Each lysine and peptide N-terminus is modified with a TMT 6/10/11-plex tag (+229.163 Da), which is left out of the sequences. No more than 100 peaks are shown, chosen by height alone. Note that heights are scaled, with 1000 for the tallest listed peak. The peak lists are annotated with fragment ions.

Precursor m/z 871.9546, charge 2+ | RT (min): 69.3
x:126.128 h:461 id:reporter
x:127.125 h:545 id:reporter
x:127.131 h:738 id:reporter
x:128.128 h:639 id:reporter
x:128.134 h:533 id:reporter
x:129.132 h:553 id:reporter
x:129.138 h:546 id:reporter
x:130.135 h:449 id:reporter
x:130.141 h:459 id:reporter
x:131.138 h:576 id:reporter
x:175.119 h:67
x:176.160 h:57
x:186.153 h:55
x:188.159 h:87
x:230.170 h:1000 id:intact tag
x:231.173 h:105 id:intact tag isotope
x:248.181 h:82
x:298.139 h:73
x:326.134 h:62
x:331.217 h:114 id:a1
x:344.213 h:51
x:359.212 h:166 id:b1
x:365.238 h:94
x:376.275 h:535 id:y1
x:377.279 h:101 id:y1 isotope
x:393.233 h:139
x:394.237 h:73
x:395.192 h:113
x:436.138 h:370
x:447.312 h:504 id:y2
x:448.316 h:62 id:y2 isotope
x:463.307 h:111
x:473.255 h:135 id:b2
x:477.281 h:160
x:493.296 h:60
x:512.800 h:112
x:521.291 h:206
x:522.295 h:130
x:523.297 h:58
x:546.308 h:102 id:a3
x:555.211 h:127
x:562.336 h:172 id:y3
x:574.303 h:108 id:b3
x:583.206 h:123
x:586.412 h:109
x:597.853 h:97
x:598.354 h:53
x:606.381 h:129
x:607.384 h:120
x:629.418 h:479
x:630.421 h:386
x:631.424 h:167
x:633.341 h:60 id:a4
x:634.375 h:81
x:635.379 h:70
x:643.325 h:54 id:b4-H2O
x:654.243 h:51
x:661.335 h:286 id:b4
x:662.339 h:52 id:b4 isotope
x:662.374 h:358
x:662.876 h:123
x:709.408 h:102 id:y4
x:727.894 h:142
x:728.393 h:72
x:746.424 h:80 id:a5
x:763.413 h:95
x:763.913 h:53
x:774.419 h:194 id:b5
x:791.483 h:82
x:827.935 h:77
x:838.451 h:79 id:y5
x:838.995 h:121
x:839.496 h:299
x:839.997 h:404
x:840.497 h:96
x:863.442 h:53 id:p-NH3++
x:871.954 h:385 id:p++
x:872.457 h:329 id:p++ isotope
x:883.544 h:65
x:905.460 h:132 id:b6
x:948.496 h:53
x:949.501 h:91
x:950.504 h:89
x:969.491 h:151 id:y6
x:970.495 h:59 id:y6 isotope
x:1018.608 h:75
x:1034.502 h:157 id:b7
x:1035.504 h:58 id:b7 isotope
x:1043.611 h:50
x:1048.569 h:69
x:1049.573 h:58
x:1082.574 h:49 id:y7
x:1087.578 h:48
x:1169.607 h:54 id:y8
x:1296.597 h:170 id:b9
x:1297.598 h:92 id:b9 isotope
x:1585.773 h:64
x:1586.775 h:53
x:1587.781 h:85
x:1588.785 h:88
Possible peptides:
- ENTSIMEFDAK 99%
Theoretical neutral mass: 1741.8962 Da | Mass error: -0.9 ppm | Explained intensity: 62% | Bond coverage: 10 of 10 | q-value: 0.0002 | Protein match: Venom dipeptidyl peptidase 4 (ome, A2RVG6) | Organism: Drosophila melanogaster | Neutral mass: 1741.895 Da

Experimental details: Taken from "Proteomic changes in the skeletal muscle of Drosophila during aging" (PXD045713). The sample was sourced from Drosophila melanogaster. Experimental condition: run type: fraction series; strain: w1118; material: thorax (skeletal muscle), male; mixed conditions: age 1 week and 8 weeks; fraction: 9. Digest: trypsin. The instrument in this experiment was Orbitrap Fusion; ions were fragmented by HCD.